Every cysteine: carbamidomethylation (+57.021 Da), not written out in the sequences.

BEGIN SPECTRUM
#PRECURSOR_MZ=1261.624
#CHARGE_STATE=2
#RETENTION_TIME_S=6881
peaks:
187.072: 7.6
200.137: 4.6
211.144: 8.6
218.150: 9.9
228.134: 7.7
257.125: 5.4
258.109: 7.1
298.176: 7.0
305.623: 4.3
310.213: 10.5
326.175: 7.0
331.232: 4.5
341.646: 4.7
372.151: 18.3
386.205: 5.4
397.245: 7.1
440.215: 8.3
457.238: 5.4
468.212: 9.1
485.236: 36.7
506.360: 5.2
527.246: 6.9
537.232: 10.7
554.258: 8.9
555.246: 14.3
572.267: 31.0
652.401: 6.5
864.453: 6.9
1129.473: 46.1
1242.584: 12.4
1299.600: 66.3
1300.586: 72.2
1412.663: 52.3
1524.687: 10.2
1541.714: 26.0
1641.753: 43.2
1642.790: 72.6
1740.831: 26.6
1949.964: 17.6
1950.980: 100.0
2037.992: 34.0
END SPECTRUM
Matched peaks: y(2) +AK = 218.150; y(3) +L = 331.232; y(9) = 1129.473; y(10) +L = 1242.584; y(11) +G = 1299.600; y(12) +L = 1412.663; y(14) +TQ = 1641.753; y(15) +V = 1740.831; y(17) +PI = 1950.980; y(18) +S = 2037.992; b(2) +DA = 187.072; b(3) +A = 258.109; b(4) +N = 372.151; b(5) +L = 485.236; b(6) +S = 572.267; y(2)-H2O = 200.137; b(5)-NH3 = 468.212; b(6)-H2O = 554.258; b(6)-NH3 = 555.246; b(9)-NH3 = 864.453; a(5) = 457.238; int. PI = 211.144; int. NL = 228.134; int. AAN = 257.125; int. LSP = 298.176; int. PIV = 310.213; int. ANLS = 386.205; int. SPIV = 397.245; int. PIVTQL = 652.401
Proposed peptide: DAANLSPIVTQLGLCCFEMALAK, secure
Mods: only the fixed ones | Formula: C109H180N28O34S3 | Monoisotopic mass: 2521.2379 Da | Intensity explained: 71% | Order not fixed by the main ion series: D1-A2, P7-I8, T10-Q11, C15-A20, A22-K23

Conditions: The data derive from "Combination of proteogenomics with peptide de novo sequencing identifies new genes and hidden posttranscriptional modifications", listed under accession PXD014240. Organism: Sordaria macrospora. Proteolysis: trypsin.